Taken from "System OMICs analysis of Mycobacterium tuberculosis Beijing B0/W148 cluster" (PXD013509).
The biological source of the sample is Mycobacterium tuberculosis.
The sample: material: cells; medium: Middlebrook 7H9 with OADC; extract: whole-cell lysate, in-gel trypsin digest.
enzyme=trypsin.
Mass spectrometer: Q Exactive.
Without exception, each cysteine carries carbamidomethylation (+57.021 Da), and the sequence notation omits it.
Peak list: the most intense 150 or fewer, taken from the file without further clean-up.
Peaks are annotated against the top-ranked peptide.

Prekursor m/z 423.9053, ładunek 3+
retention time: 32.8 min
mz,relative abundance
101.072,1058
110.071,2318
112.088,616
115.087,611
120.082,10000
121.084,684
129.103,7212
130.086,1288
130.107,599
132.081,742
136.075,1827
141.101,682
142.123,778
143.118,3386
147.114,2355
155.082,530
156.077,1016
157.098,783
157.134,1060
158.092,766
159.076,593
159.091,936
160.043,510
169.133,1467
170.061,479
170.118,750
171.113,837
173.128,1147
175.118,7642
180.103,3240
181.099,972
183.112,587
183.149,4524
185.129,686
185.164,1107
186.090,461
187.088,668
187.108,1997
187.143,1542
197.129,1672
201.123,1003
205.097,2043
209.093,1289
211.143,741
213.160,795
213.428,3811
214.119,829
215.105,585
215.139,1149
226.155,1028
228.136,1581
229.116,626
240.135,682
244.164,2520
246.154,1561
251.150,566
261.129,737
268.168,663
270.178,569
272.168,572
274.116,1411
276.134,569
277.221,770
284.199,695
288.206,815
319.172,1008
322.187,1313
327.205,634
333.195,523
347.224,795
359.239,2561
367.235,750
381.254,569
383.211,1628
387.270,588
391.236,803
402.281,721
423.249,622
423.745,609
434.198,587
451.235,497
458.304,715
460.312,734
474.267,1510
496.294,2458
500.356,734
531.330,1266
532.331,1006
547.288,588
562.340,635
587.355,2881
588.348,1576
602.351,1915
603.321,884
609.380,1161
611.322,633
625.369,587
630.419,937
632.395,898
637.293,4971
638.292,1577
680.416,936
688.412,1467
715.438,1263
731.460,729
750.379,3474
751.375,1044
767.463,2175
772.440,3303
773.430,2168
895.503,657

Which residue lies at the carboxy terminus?
Arginine, i.e. R.

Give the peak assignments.
Q immonium: 101.072
H immonium: 110.071
R-NH3 immonium: 112.088
F immonium: 120.082
F immonium 13C: 121.084
y1-NH3: 158.092
y1: 175.118
b2-H2O: 187.088
b2: 205.097
y4-NH3++: 240.135
y2: 246.154
b3: 276.134
int(LHA): 322.187
y3: 383.211
y4: 496.294
y5: 609.380
y6: 680.416
y8: 895.503

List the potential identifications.
FGAVQSAILHAR
Probability: 99%